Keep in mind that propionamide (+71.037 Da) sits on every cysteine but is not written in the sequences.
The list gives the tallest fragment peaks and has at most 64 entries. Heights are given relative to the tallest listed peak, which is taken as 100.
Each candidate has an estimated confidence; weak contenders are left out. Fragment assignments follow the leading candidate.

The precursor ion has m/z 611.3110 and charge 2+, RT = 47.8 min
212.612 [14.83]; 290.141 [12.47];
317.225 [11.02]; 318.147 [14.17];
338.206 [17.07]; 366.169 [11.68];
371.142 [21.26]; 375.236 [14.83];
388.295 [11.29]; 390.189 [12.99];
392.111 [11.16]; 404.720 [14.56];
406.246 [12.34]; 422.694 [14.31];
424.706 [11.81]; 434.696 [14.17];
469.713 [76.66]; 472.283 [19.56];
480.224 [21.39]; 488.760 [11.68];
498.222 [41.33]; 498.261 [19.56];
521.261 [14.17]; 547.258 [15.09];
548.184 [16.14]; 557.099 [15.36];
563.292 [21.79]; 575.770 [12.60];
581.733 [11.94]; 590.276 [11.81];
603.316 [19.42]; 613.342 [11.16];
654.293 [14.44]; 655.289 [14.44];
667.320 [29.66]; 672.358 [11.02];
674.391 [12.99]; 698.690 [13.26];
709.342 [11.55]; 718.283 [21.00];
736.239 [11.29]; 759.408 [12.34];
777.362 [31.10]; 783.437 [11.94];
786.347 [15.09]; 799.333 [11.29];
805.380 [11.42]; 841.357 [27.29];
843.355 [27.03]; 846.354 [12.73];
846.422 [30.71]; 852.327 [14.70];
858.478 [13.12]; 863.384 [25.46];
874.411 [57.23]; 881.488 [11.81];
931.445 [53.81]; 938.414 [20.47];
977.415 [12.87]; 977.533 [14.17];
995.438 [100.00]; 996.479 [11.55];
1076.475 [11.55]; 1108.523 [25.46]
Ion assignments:
y5 667.320
y6 841.357
y7 938.414
y7^2 469.713
y8 995.438
y8^2 498.222
y9 1108.523
y5-CH4SO 603.316
y6-CH4SO 777.362
y8-CH4SO 931.445
y8-H2O 977.415
Peptide call: LLGPCMEIM(+15.99)K
Probability correct: 60%
Next best: LLGPCM(+15.99)EIMK (confidence 40%)
The fragments leave the site open.
From protein: cAMP-dependent protein kinase type II-beta regulatory subunit (PRKAR2B, P31323)

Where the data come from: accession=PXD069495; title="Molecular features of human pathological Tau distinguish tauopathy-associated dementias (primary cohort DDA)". The analysed material came from Homo sapiens. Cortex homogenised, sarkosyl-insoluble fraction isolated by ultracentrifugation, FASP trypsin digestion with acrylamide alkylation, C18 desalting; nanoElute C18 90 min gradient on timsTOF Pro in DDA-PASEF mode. Experimental condition: material: cerebral cortex; clinical group: chronic traumatic encephalopathy; extract: sarkosyl-insoluble fraction. Proteins were subjected to digestion with trypsin. MS used: timsTOF Pro.